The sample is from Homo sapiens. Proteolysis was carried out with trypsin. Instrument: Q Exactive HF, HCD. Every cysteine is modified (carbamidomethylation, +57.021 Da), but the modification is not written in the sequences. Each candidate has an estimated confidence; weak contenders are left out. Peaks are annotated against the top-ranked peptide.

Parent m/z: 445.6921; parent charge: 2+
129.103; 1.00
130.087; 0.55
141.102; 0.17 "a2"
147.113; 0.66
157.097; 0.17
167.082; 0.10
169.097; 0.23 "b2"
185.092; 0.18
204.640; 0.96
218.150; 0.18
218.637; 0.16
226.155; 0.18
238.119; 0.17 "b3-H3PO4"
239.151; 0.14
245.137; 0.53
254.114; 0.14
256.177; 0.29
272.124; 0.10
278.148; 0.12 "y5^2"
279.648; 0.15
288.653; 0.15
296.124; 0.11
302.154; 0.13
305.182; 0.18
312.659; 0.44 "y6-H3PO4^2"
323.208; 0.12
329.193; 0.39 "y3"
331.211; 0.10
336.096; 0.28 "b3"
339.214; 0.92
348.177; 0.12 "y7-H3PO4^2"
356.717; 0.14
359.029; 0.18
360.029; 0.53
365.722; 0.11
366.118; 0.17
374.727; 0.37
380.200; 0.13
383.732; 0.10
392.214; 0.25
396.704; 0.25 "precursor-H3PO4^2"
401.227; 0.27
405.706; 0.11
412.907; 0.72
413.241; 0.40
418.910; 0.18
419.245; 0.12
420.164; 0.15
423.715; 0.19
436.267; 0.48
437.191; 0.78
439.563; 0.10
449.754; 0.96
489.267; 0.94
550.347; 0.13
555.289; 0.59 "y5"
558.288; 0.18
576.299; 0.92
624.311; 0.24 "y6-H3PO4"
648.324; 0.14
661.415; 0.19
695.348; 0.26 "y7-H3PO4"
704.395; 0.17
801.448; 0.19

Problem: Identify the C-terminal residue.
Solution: Arginine (R)

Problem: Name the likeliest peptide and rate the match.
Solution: PAS(+79.97)PEPGR
How sure: high
Other possibilities: -

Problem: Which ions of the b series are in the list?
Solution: b2 and b3.

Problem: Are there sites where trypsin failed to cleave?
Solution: No missed cleavages.